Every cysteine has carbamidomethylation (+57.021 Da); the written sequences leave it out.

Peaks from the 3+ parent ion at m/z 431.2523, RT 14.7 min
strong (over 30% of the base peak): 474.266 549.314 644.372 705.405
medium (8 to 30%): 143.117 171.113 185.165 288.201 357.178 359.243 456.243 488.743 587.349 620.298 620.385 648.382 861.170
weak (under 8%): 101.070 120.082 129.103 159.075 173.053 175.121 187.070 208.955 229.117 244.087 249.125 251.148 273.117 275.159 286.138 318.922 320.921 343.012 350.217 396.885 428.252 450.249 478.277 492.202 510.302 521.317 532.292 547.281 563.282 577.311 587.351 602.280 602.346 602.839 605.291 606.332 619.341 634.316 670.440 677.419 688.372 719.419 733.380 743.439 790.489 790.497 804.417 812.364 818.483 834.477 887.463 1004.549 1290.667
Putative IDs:
- VLHQAVGIDAIR (prob. 0.99)
Mods: none
Monoisotopic mass: 1290.7408 Da
Precursor mass error: -4.4 ppm
Matched intensity: 71%
Backbone bonds with an ion: 9 of 11
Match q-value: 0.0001
Identified fragments: y(1) = 175.121; y(2) = 288.201; y(3) = 359.243; y(4) = 474.266; y(5) = 587.351; y(6) = 644.372; y(7) = 743.439; b(3) = 350.217; b(4) = 478.277; b(5) = 549.314; b(5)^2 = 275.159; b(6) = 648.382; b(7) = 705.405; b(8) = 818.483; b(10) = 1004.549; b(5)-NH3 = 532.292; b(7)-NH3 = 688.372; a(2) = 185.165; a(5) = 521.317; a(6) = 620.385; a(8) = 790.489; AV-CO internal = 143.117; DA-CO internal = 159.075; AV internal = 171.113; DA internal = 187.070; ID internal = 229.117; LH internal = 251.148; GID internal = 286.138; GIDA internal = 357.178; LHQA internal = 450.249; immonium Q = 101.070

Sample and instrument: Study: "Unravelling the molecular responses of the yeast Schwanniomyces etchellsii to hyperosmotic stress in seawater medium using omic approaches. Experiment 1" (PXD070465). Experimental condition: organism: Schwanniomyces etchellsii; strain: CECT 11406; material: yeast cells. Digestion was done with trypsin. Acquired on TripleTOF 6600+.